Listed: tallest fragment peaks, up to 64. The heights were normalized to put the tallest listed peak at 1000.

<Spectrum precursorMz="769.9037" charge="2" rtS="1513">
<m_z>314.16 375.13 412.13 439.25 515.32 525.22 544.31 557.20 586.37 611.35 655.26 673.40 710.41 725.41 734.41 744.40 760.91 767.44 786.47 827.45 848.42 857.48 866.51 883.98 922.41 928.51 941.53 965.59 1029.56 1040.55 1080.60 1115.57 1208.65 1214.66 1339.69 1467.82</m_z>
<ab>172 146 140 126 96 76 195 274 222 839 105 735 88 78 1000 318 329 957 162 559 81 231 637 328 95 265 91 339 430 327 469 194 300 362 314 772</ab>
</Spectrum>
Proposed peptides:
1. QAMQDVVGVPEIPR 0.99
Modifications: none; Calculated monoisotopic mass: 1537.7923 Da; Explained intensity: 39%; Bond coverage: 8 of 13; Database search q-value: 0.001; Order not shown by the fragments: Q1-A2, P10-R14
Assigned peaks: [(439.25, "int VPEI"), (557.20, "b_5-NH3"), (611.35, "y_5"), (710.41, "y_6"), (760.91, "parent-H2O^2"), (767.44, "y_7"), (866.51, "y_8"), (965.59, "y_9"), (1080.60, "y_10"), (1208.65, "y_11"), (1339.69, "y_12")]

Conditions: The sample originates from Arabidopsis thaliana. Experimental condition: material: rosette leaf, StrepTactin affinity eluate. Protease for the digest: trypsin. What were the spectra measured on? Q Exactive.